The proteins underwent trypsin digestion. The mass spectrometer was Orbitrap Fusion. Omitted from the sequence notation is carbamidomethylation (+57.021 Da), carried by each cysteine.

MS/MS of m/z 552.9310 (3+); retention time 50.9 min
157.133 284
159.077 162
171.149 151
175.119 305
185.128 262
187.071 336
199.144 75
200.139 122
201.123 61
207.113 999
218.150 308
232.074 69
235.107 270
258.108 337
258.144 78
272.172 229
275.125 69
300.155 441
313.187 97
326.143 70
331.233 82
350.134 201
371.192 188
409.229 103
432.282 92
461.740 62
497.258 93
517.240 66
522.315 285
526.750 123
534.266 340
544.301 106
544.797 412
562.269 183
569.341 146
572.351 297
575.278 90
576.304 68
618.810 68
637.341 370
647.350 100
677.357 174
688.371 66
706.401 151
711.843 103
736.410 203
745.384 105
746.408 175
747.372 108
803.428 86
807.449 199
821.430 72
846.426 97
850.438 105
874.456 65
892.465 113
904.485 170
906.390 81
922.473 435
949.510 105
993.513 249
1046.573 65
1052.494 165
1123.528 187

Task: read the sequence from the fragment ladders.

Precursor at m/z 552.9310 and 3+, hence neutral mass 1655.771 Da.

Starting from water plus a proton (19.018), the y series reads from the C-terminus:
y2 218.150: +199.132 = a gap that fits A + K (order open)
y3 331.233: +113.083 = L/I
y4 432.282: +101.049 = T
y5 569.341: +137.059 = H
y6 706.401: +137.060 = H
y7 821.430: +115.029 = D
y8 892.465: +71.035 = A
y9 1052.494: +160.029 = C(+57.02)
y10 1123.528: +71.034 = A
Intact peptide (MH+) less the final y ion: 533.25 = an unread stretch

Take a proton (1.007) as the start and read the b series from the N-terminus:
b2 235.107: +234.100 = a gap that fits A + Y, or F + S, or H + P (order open)
b3 350.134: +115.027 = D

Across the two ladders, b 350.134 to the complement of y 1123.528: 184.12 = a gap that fits A + L/I (order open)

Sequence with mass gaps: [gap 234.100]D[gap 184.12]ACADHHTL[gap 199.132]. Leu and Ile weigh the same, so both are written L.

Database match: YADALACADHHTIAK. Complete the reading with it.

YA weighs 234.100, for the gap of 234.100.
AL weighs 184.121, for the gap of 184.12.
AK weighs 199.132, for the gap of 199.132.
The whole peptide comes to 1655.773 Da, against 1655.771 measured.

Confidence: 99%
Fragment matches:
- a2, 207.113
- internal ADA, 258.108
- y2, 218.150
- b2, 235.107
- b3, 350.134
- y10, 1123.528
- y10^2, 562.269
- y9, 1052.494
- y6, 706.401
- y5, 569.341
- y9^2, 526.750
- y2-H2O, 200.139
- y8, 892.465
- y13^2, 711.843
- y4, 432.282
- y3, 331.233
- y7, 821.430
- y11^2, 618.810
- y8-H2O, 874.456
- y2-NH3, 201.123
Looks chimeric with: IADAVDLHPR, 2+, precursor 553.80. Ions: y1 175.119, b2 185.128, y2 272.172, b3 300.155, b4 371.192, y3 409.229, y4 522.315, y5 637.341, y6 736.410, y7 807.449, y8 922.473, y9 993.513